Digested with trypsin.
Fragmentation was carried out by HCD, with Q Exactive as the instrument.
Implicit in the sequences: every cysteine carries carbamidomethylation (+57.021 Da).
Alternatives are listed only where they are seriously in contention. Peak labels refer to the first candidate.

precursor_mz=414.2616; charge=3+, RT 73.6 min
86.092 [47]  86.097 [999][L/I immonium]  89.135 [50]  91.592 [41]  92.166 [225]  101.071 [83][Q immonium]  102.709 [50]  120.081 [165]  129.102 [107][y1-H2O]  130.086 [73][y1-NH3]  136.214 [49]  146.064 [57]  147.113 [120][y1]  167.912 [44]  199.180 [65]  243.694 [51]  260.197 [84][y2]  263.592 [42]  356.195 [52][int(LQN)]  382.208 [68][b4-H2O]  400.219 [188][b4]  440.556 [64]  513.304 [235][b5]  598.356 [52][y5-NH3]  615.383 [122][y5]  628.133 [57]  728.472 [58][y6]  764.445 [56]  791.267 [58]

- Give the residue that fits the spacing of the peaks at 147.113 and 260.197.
  gap=113.084; residue=leucine or isoleucine (L/I); residue mass=113.084

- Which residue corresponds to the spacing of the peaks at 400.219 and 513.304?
  Gap 113.085: leucine or isoleucine (L/I), residue mass 113.084.

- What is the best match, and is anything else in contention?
  KGVDLLQNLIK
Certainty: 99%

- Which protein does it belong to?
  Arf-GAP with SH3 domain, ANK repeat and PH domain-containing protein 1 (Asap1, Q9QWY8), residues 232 to 242 (not unique: other genes encoding it, 1).

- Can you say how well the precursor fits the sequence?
  +6.4 ppm, based on a calculated m/z of 414.2590.